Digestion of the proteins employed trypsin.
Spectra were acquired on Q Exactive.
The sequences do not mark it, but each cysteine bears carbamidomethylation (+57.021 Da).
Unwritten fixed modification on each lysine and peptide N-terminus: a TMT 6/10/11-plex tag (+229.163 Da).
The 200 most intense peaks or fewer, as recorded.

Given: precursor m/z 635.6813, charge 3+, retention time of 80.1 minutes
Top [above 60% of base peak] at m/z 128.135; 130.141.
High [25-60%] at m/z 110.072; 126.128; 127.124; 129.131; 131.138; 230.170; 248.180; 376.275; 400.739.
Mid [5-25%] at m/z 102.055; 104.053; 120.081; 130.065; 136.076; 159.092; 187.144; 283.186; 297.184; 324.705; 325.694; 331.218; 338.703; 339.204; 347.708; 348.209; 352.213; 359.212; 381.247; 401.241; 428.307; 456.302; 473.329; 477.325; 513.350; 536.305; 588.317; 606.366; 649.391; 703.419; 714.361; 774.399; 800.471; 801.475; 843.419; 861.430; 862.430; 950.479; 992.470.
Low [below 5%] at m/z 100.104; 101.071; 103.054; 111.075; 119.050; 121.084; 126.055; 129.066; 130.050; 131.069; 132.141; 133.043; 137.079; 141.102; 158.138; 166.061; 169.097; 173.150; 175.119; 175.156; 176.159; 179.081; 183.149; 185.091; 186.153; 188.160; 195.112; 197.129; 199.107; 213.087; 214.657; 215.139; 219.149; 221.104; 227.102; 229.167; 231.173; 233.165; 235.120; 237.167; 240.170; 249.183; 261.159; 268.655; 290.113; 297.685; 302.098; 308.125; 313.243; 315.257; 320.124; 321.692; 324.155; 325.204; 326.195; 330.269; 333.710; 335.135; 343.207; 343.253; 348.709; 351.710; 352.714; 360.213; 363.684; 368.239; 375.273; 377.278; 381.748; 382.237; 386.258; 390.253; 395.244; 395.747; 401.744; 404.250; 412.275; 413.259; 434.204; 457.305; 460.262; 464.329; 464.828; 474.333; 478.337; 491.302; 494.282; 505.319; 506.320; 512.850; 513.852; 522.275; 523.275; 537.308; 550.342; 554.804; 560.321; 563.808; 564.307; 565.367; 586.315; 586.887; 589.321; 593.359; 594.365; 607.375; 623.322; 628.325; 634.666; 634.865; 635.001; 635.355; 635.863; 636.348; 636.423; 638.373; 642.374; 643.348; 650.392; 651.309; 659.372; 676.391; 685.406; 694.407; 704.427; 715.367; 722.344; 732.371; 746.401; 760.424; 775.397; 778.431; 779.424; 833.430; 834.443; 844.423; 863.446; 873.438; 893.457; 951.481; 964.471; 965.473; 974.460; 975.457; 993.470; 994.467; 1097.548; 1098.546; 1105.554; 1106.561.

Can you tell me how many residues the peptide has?
12 residues.

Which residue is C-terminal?
Lysine (K).

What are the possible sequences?
TEQWSMLPPETK [90%]

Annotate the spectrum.
imm. Q = 101.071, imm. E = 102.055, imm. M = 104.053, reporter ion = 126.128, reporter ion = 127.124, reporter ion = 128.135, reporter ion = 129.131, reporter ion = 130.141, reporter ion = 131.138, reporter ion iso1 = 132.141, imm. W = 159.092, whole tag = 230.170, whole tag iso1 = 231.173, PPE internal = 324.155, b1 = 331.218, y4-H2O++ = 343.207, y4++ = 352.213, y4++ iso1 = 352.714, y1 = 376.275, y1 iso1 = 377.278, y5++ = 400.739, y5++ iso1 = 401.241, y5++ iso2 = 401.744, b2 = 460.262, y2 = 477.325, a3 = 560.321, b3 = 588.317, b3 iso1 = 589.321, y3 = 606.366, y4-H2O = 685.406, y4 = 703.419, y4 iso1 = 704.427, a4 = 746.401, b4 = 774.399, b4 iso1 = 775.397, y5 = 800.471, y5 iso1 = 801.475, a5 = 833.430, b5-H2O = 843.419, b5-H2O iso1 = 844.423, b5 = 861.430, b5 iso1 = 862.430, a6 = 964.471, a6 iso1 = 965.473, b6-H2O = 974.460, b6-H2O iso1 = 975.457, b6 = 992.470, b6 iso1 = 993.470, b6 iso2 = 994.467, b7 = 1105.554, b7 iso1 = 1106.561